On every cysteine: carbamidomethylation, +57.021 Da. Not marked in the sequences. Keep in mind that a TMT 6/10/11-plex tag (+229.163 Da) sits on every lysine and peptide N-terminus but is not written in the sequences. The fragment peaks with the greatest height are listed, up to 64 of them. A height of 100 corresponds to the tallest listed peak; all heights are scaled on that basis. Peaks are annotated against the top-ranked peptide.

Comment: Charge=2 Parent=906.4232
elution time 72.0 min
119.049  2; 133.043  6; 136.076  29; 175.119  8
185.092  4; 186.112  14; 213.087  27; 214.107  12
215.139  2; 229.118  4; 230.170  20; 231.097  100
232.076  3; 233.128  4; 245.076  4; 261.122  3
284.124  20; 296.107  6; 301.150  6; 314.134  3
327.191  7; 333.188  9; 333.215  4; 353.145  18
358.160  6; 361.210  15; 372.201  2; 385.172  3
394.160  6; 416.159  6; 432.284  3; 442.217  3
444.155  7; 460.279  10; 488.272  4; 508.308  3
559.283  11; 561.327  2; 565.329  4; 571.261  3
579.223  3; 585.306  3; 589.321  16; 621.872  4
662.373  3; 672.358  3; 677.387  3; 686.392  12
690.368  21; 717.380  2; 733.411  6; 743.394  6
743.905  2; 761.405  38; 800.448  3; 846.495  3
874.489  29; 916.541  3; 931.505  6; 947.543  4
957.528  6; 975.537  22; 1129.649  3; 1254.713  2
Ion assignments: 231.097 (y(2)); 394.160 (y(3)); 361.210 (b(1)); 460.279 (b(2)); 589.321 (b(3)); 690.368 (b(4)); 761.405 (b(5)); 874.489 (b(6)); 975.537 (b(7)); 213.087 (y(2)-18); 672.358 (b(4)-18); 743.394 (b(5)-18); 957.528 (b(7)-18); 333.215 (a(1)); 432.284 (a(2)); 561.327 (a(3)); 662.373 (a(4)); 733.411 (a(5)); 846.495 (a(6)); 947.543 (a(7)); 215.139 (internal-LT); 229.118 (internal-VE); 232.076 (internal-AC); 233.128 (internal-YP-28); 261.122 (internal-YP); 284.124 (internal-PDA); 314.134 (internal-TPD); 385.172 (internal-TPDA); 444.155 (internal-PDAC); 133.043 (Imm-C(cam)); 136.076 (Imm-Y); 230.170 (whole tag)
Potential peptides:
- MVETALTPDACYPD 99%
PTMs: only the fixed ones; Calculated mass: 1810.8320 Da; Intensity explained: 71%; Backbone bonds with an ion: 9 of 13; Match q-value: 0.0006; Source protein: Immunoglobulin J chain (JCHAIN, P01591); Taxon: Homo sapiens; Order not fixed by the main ion series: P8-C11, P13-D14

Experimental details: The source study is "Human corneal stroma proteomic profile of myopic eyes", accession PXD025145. The biological source of the sample is Homo sapiens. Cross-sectional case-control study comparing the corneal stroma proteome of eyes with low versus high myopia, using lenticules removed during small incision lenticule extraction surgery. Nine eyes per group were pooled into three mixtures per group, labelled with TMT and analysed together in one multiplex split into fractions; key proteins were validated by PRM. The peptides result from digestion with trypsin. Acquired on Q Exactive with HCD.